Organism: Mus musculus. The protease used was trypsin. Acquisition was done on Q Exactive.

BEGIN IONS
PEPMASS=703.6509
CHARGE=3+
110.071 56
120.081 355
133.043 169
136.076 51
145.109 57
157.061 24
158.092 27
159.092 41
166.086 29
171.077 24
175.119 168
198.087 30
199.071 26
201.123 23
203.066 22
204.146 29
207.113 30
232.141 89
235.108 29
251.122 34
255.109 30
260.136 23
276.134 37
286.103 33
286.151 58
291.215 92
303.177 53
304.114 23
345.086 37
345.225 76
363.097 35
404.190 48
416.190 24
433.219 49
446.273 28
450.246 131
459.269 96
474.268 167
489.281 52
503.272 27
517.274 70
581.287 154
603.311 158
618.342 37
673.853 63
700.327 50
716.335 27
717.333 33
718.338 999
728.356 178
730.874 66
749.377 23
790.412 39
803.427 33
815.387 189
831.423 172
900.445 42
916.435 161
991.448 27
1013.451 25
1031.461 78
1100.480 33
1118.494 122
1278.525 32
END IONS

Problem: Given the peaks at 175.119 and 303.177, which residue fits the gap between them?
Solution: The two peaks differ by 128.058; this matches glutamine (Q), residue mass 128.059.

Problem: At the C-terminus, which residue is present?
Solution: Arginine, R.

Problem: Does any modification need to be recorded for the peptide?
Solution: Yes, it bears an iTRAQ 4-plex tag on the N-terminus and carbamidomethylation on C7.

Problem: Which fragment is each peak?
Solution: y1 at 175.119, y2 at 303.177, y3 at 450.246, y4 at 581.287, y5 at 728.356, y6 at 815.387, y7 at 916.435, y8 at 1031.461, y9 at 1118.494, y10 at 1278.525, b1 at 232.141, b2 at 345.225, b3 at 474.268, b4 at 603.311, b5 at 718.338, b6 at 831.423, b7 at 991.448, y1-NH3 at 158.092, y2-NH3 at 286.151, y3-NH3 at 433.219, y8-H2O at 1013.451, y9-H2O at 1100.480, b5-H2O at 700.327, a1 at 204.146, a3 at 446.273, a6 at 803.427, int. SD at 203.066, int. SF-CO at 207.113, int. SF at 235.108, int. FQ at 276.134, int. SDT-H2O at 286.103, int. SDT at 304.114, int. C[Carbamidomethyl]SD-H2O at 345.086, int. C[Carbamidomethyl]SD at 363.097, imm(F) at 120.081, imm(C(cam)) at 133.043, cleaved tag at 145.109

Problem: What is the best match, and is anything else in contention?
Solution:
* [iTRAQ4plex]-SLEEDIC[Carbamidomethyl]SDTSFMFQR - 99%

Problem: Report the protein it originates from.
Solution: Annexin A4 (Anxa4, P97429), residues 135 to 150.

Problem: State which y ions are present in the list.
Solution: y1, y2, y3, y4, y5, y6, y7, y8, y9 and y10.

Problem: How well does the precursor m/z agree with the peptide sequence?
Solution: The expected m/z is 703.6510, making the error -0.2 ppm.

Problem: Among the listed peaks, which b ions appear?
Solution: b1, b2, b3, b4, b5, b6 and b7.